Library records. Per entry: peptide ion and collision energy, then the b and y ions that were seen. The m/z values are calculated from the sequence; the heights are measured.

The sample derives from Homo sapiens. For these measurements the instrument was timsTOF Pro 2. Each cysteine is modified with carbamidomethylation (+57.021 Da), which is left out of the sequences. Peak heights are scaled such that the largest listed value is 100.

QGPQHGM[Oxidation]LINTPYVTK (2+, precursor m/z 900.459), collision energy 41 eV
248.160(79) "y2"
548.258(69) "b5"
822.436(55) "y7"
865.398(66) "b8"
978.483(45) "b9"
1048.604(89) "y9"
1092.526(100) "b10"

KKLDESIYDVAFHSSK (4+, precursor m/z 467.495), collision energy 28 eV
257.197(9) "b2"
321.177(23) "y3"
338.674(55) "y6^2+"
370.281(26) "b3"
388.208(10) "y7^2+"
445.722(24) "y8^2+"
458.236(40) "y4"
489.269(51) "b8^2+"
527.254(28) "y9^2+"
605.304(65) "y5"
676.341(27) "y6"
701.383(100) "b6"
775.410(30) "y7"
814.467(31) "b7"
890.437(25) "y8"
1053.500(21) "y9"

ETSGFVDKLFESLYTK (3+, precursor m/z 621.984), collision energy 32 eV
522.219(57) "b5"
564.819(60) "y9^2+"
611.340(63) "y5"
671.866(100) "y11^2+"
727.364(67) "b13^2+"
740.383(60) "y6"
817.427(47) "y14^2+"
887.451(52) "y7"
1128.630(53) "y9"

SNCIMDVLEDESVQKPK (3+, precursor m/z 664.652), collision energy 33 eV
362.113(100) "b3"
372.261(43) "y3"
408.235(48) "y7^2+"
475.197(56) "b4"
500.319(26) "y4"
586.812(39) "y10^2+"
599.388(39) "y5"
606.237(28) "b5"
636.346(34) "y11^2+"
686.420(57) "y6"
693.859(37) "y12^2+"
759.379(31) "y13^2+"
815.462(22) "y7"
815.921(39) "y14^2+"
820.333(19) "b7"
895.937(45) "y15^2+"
930.489(97) "y8"
952.958(33) "y16^2+"
1059.532(37) "y9"
1172.616(39) "y10"
1177.486(17) "b10"
1271.684(37) "y11"

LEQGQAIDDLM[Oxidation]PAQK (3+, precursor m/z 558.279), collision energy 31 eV
243.134(38) "b2"
346.208(59) "y3"
371.193(70) "b3"
409.707(52) "y7^2+"
428.214(64) "b4"
443.261(67) "y4"
556.273(56) "b5"
559.282(30) "y10^2+"
590.297(65) "y5"
627.310(78) "b6"
703.381(52) "y6"
740.394(34) "b7"
818.408(39) "y7"
855.421(45) "b8"
933.435(100) "y8"
970.448(60) "b9"
1046.519(21) "y9"
1083.532(15) "b10"

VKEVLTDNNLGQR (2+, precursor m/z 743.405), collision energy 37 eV
360.199(78) "y3"
456.282(98) "b4"
473.283(74) "y4"
701.369(81) "y6"
816.396(54) "y7"
917.444(100) "y8"
1030.528(87) "y9"
1129.596(88) "y10"

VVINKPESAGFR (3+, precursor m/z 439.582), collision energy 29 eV
322.187(28) "y2"
379.209(19) "y3"
382.190(36) "y7^2+"
446.238(31) "y8^2+"
450.246(33) "y4"
498.280(25) "b10^2+"
503.259(32) "y9^2+"
537.278(46) "y5"
559.801(44) "y10^2+"
666.321(50) "y6"
763.373(100) "y7"
891.468(34) "y8"
1005.511(25) "y9"

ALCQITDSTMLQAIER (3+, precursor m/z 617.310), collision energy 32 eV
304.162(20) "y2"
345.159(24) "b3"
365.216(33) "y6^2+"
417.246(20) "y3"
473.218(31) "b4"
488.283(53) "y4"
586.302(14) "b5"
616.341(100) "y5"
687.349(2) "b6"
729.425(35) "y6"
802.376(6) "b7"
860.466(30) "y7"
990.456(13) "b9"
1264.620(13) "y11"

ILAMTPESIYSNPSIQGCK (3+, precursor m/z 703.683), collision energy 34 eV
227.175(45) "b2"
298.213(38) "b3"
364.165(18) "y3"
395.200(52) "y7^2+"
429.253(19) "b4"
452.221(53) "y8^2+"
492.223(51) "y4"
495.737(56) "y9^2+"
530.301(41) "b5"
577.269(47) "y10^2+"
605.308(15) "y5"
633.811(47) "y11^2+"
677.327(37) "y12^2+"
692.340(27) "y6"
756.396(35) "b7"
789.392(100) "y7"
790.375(67) "y14^2+"
840.898(45) "y15^2+"
843.428(49) "b8"
903.435(27) "y8"
906.419(41) "y16^2+"
941.937(43) "y17^2+"
956.512(53) "b9"
990.467(29) "y9"
998.479(29) "y18^2+"
1119.575(28) "b10"
1153.531(35) "y10"
1206.608(42) "b11"
1353.647(3) "y12"
1579.742(15) "y14"

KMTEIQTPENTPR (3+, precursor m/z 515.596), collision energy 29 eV
357.182(3) "y6^2+"
416.715(61) "b7^2+"
487.262(50) "y4"
490.233(48) "b4"
528.278(40) "y9^2+"
603.317(43) "b5"
616.305(38) "y5"
708.843(36) "y12^2+"
713.358(100) "y6"
731.376(36) "b6"
814.405(31) "y7"
832.423(20) "b7"

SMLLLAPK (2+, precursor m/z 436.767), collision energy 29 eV
219.080(20) "b2"
244.166(44) "y2"
315.203(24) "y3"
332.164(36) "b3"
428.287(47) "y4"
541.371(48) "y5"
654.455(100) "y6"
785.495(7) "y7"

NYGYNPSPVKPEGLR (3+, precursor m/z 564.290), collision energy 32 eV
278.114(26) "b2"
335.135(35) "b3"
345.224(24) "y3"
399.745(35) "y7^2+"
448.272(33) "y8^2+"
474.267(26) "y4"
491.788(39) "y9^2+"
498.198(29) "b4"
540.314(84) "y10^2+"
571.320(100) "y5"
597.336(46) "y11^2+"
612.241(29) "b5"
678.867(36) "y12^2+"
699.415(41) "y6"
707.378(46) "y13^2+"
709.294(3) "b6"
788.910(40) "y14^2+"
798.483(18) "y7"
893.379(3) "b8"
895.536(58) "y8"
982.568(39) "y9"
1079.621(17) "y10"
1193.664(25) "y11"

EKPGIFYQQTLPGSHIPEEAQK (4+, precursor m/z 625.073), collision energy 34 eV
258.145(26) "b2"
275.171(22) "y2"
346.208(17) "y3"
351.177(26) "y6^2+"
412.219(21) "b4"
475.251(22) "y4"
476.248(2) "y8^2+"
525.303(11) "b5"
546.280(26) "b9^2+"
548.275(38) "y10^2+"
596.801(100) "y11^2+"
596.803(56) "b10^2+"
604.294(16) "y5"
653.344(20) "y12^2+"
653.346(15) "b11^2+"
672.372(26) "b6"
701.346(67) "y6"
703.867(39) "y13^2+"
814.430(24) "y7"
835.435(23) "b7"
842.428(21) "b15^2+"
951.489(7) "y8"
963.493(19) "b8"
986.992(22) "y17^2+"
1038.521(20) "y9"
1095.543(12) "y10"
1120.571(19) "y20^2+"
1192.596(23) "y11"
1192.600(16) "b10"
1305.680(13) "y12"
1305.684(8) "b11"
1406.727(18) "y13"